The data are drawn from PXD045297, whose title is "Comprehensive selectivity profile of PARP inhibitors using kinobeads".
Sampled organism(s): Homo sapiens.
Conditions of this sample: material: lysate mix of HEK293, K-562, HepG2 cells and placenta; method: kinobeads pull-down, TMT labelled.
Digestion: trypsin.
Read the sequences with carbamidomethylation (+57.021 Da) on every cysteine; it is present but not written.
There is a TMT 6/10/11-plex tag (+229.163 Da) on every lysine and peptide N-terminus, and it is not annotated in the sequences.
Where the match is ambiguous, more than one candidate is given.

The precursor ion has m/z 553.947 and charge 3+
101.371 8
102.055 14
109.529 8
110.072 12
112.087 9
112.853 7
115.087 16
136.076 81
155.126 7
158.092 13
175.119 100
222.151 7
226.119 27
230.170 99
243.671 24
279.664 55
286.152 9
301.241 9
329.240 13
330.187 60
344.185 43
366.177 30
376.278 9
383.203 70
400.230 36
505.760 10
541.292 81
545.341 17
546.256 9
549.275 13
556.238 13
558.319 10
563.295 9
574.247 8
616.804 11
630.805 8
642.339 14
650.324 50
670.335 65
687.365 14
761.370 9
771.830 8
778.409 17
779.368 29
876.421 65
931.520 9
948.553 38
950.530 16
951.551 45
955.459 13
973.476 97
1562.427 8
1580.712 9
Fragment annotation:
175.119 → y1
230.170 → tag ion
973.476 → y8
541.292 → b3-NH3
136.076 → immonium Y
383.203 → y3-NH3
876.421 → y7
670.335 → b4-NH3
279.664 → b3++
650.324 → y5
344.185 → b4++
400.230 → y3
779.368 → y6
226.119 → internal PQ
102.055 → immonium E
687.365 → b4
158.092 → y1-NH3
549.275 → b8++
955.459 → y8-H2O
558.319 → b3
505.760 → b7++
286.152 → y2-NH3
112.087 → immonium R-NH3
563.295 → y4
630.805 → b9++
574.247 → internal PPESY
222.151 → b2++
Top hit: GRDEPPESYPQR
Probability correct: 99%
Other contenders: none
Modifications: only the fixed ones
Chemical formula: C68[13C]4H111N20[15N]O24
Share of listed intensity explained: 71%
Bonds covered: 9 of 11
Protein match: eIF-2-alpha kinase GCN2 (EIF2AK4, Q9P2K8)
Residues: 11-22
Taxon: Homo sapiens
Neutral mass: 1658.819 Da